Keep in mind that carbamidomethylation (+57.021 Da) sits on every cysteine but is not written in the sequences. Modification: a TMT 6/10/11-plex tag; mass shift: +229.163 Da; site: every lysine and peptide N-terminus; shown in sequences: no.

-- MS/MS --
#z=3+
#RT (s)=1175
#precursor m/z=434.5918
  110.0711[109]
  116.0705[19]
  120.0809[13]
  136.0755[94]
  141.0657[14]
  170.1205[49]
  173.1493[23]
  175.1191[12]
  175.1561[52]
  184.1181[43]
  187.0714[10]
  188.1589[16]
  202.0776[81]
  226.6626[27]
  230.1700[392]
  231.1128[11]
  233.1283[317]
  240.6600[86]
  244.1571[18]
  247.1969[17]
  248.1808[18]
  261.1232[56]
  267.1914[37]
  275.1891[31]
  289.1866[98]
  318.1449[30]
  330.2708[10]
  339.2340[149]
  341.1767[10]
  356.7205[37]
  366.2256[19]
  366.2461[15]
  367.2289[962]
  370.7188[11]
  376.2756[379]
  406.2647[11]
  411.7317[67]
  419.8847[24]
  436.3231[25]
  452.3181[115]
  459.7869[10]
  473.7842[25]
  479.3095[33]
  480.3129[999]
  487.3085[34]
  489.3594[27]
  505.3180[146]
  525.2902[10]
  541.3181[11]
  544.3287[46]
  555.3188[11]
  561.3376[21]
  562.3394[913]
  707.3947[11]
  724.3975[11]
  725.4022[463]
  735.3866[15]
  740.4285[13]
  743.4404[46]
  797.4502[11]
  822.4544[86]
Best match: HLPYGEK - very high
Modifications: only the fixed ones
Molecular formula: C55[13C]8H98N12[15N]2O15
Matched intensity: 88%
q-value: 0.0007
Measured neutral mass: 1300.754 Da
Stretches of unproven order: none
Ions assigned: immonium H (110.0711), immonium Y (136.0755), b1^2+ (184.1181), internal-GE (187.0714), tag ion (230.1700), internal-PY-CO (233.1283), b2^2+ (240.6600), y2-H2O^2+ (244.1571), internal-PY (261.1232), b3^2+ (289.1866), internal-PYG (318.1449), a1 (339.2340), b1 (367.2289), b4^2+ (370.7188), y1 (376.2756), y5^2+ (411.7317), a2 (452.3181), b2 (480.3129), y2-H2O (487.3085), y2 (505.3180), y3-H2O (544.3287), y3 (562.3394), y4-H2O (707.3947), y4 (725.4022), b4 (740.4285), b5 (797.4502), y5 (822.4544)

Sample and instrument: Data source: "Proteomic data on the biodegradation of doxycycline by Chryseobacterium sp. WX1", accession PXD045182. Sample organism: Chryseobacterium sp. P567. Conditions of this sample: strain: WX1; material: cells; time: 24 h; medium: doxycycline degradation medium. Enzyme used for proteolysis: trypsin. Instrument used: Orbitrap Exploris 480. Fragmentation used: HCD.